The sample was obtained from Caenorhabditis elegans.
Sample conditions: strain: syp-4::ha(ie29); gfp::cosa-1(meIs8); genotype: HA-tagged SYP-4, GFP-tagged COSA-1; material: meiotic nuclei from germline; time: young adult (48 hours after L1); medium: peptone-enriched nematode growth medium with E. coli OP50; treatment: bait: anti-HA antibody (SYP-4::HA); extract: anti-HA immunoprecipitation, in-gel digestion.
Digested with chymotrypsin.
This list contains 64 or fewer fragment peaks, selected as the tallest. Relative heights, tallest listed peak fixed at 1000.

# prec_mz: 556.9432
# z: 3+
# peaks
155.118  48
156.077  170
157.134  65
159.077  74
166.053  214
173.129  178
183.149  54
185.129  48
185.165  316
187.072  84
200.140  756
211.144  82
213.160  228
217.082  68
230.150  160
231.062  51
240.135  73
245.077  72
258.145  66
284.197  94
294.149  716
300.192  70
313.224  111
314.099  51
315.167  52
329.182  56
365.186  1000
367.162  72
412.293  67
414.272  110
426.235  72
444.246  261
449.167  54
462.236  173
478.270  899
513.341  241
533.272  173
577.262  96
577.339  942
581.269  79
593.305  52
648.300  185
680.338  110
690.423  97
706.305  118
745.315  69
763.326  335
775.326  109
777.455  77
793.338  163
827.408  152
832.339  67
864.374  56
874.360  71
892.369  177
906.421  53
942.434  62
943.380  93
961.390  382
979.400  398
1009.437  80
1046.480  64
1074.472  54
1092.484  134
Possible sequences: {"GEKFADDESIVIAKM[Oxidation]": "high, 99%"}
Modifications: oxidation on M15; Calculated mass: 1667.8076 Da; Backbone bonds with an ion: 13 of 14; Protein match: Protein disulfide-isomerase 2 (pdi-2, Q17770); Measured neutral mass: 1667.808 Da; Stretches of unproven order: G1-E2
Peak labels:
m/z 157.134: IA-28 internal
m/z 159.077: a2
m/z 166.053: y1
m/z 185.129: IA internal
m/z 185.165: IV-28 internal
m/z 187.072: b2
m/z 200.140: AK internal
m/z 213.160: IV internal
m/z 217.082: ES internal
m/z 230.150: y2-64
m/z 231.062: DD internal
m/z 240.135: EK-18 internal
m/z 245.077: DE internal
m/z 258.145: EK internal
m/z 284.197: VIA internal
m/z 294.149: y2
m/z 300.192: SIV internal
m/z 313.224: IAK internal
m/z 315.167: b3
m/z 365.186: y3
m/z 412.293: VIAK internal
m/z 414.272: y4-64
m/z 449.167: FADD internal
m/z 462.236: b4
m/z 478.270: y4
m/z 513.341: y5-64
m/z 533.272: b5
m/z 577.339: y5
m/z 648.300: b6
m/z 690.423: y6
m/z 745.315: b7-18
m/z 763.326: b7
m/z 777.455: y7
m/z 864.374: a8
m/z 874.360: b8-18
m/z 892.369: b8
m/z 961.390: b9-18
m/z 979.400: b9
m/z 1074.472: b10-18
m/z 1092.484: b10